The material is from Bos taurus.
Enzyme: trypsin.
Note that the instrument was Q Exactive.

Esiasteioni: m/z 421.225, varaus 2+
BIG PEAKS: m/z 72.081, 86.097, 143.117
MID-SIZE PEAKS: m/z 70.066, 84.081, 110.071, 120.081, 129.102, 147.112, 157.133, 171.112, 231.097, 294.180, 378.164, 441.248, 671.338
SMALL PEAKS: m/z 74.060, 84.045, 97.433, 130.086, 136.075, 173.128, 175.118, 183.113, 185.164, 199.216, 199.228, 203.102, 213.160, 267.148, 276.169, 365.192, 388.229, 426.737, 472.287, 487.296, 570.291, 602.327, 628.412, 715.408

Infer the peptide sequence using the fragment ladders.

Precursor m/z = 421.225, charge = 2+, neutral mass = 840.435 Da.

y series, C-terminal end first, starting from the mass of water plus a proton (19.018):
y1 147.112: +128.094 = K
y2 294.180: +147.068 = F
y3 441.248: +147.068 = F
y4 570.291: +129.043 = E
y5 671.338: +101.047 = T
Subtracting the last y ion from MH+: 170.10 = maybe A + V, or G + L/I; order not shown

So far the sequence reads (170.10 Da)TEFFK, with masses in place of the unread parts.

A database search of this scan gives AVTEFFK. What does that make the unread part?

170.10: AV, 170.106 by calculation
Peptide mass: 840.438 Da (calculated).

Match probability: 0.99
Peak labels: [(72.08, "imm V"), (74.06, "imm T"), (84.05, "imm E-H2O"), (84.08, "imm K-NH3"), (120.08, "imm F"), (129.10, "y1-H2O"), (130.09, "y1-NH3"), (143.12, "a2"), (147.11, "y1"), (171.11, "b2"), (203.10, "int. TE-CO"), (231.10, "int. TE"), (276.17, "y2-H2O"), (294.18, "y2"), (378.16, "int. TEF"), (441.25, "y3"), (570.29, "y4"), (671.34, "y5")]